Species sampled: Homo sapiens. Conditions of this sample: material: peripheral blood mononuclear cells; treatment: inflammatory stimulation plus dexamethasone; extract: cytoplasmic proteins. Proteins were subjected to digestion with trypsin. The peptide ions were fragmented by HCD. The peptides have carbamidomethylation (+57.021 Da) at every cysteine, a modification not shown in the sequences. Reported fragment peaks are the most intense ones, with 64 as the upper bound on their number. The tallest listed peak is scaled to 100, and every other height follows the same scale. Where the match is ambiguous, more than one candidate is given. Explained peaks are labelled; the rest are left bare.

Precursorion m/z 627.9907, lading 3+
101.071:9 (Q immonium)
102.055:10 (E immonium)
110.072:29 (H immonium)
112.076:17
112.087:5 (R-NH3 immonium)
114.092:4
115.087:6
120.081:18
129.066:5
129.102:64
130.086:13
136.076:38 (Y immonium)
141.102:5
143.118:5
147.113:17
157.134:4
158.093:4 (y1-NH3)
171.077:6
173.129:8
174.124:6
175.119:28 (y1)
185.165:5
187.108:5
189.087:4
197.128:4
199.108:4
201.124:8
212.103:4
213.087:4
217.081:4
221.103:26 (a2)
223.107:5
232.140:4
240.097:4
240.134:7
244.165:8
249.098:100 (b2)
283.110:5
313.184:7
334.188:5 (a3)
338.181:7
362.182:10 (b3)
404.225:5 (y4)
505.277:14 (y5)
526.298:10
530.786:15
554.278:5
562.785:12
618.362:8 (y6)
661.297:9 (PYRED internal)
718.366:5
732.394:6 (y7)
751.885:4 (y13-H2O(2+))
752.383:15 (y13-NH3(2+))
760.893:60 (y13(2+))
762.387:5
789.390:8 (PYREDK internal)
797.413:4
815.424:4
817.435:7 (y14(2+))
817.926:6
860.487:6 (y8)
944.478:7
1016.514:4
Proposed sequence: [Gln->pyro-Glu]-QHIPYREDKNLTGTAR
Confidence: confident
Elemental formula: C81H128N26O26 | Calculated mass: 1880.9493 Da | Error: +0.5 ppm | From protein: Casein kinase I isoform alpha (CSNK1A1, P48729) | Species: Homo sapiens